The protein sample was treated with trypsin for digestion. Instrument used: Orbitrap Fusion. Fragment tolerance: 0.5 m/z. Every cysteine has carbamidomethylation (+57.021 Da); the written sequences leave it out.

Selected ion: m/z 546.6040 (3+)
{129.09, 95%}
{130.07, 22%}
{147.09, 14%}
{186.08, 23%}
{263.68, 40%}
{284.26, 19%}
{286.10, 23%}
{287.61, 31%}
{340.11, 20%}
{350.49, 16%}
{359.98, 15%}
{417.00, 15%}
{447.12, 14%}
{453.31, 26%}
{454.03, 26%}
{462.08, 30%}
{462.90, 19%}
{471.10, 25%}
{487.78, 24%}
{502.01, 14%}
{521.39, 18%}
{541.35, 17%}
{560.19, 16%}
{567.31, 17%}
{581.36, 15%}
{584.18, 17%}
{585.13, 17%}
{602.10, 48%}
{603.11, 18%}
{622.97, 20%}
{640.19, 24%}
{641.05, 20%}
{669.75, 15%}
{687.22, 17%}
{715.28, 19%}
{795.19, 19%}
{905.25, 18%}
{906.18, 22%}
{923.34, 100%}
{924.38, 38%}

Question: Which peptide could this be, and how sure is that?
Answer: GKGNNMIPNQHYHK (high, 99%)

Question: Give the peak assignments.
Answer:
923.34 y7
129.09 y1-18
602.10 b6
924.38 y7 13C
462.08 y7^2
471.10 b5
186.08 b2
340.11 b4-17
715.28 b7
603.11 b6 13C
585.13 b6-17
147.09 y1
447.12 y3

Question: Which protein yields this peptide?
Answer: Large ribosomal subunit protein eL13 (RpL13, P41126, Drosophila melanogaster), residues 2 to 15.

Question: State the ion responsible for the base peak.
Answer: The ion y7 accounts for m/z 923.34: the last 7 residues (PNQHYHK), charge 1+.

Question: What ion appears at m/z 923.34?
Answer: m/z: 923.34 | Ion: y7 | Description: the last 7 residues (PNQHYHK), charge 1+

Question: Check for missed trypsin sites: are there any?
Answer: Missed cleavage count: 1; located after K2.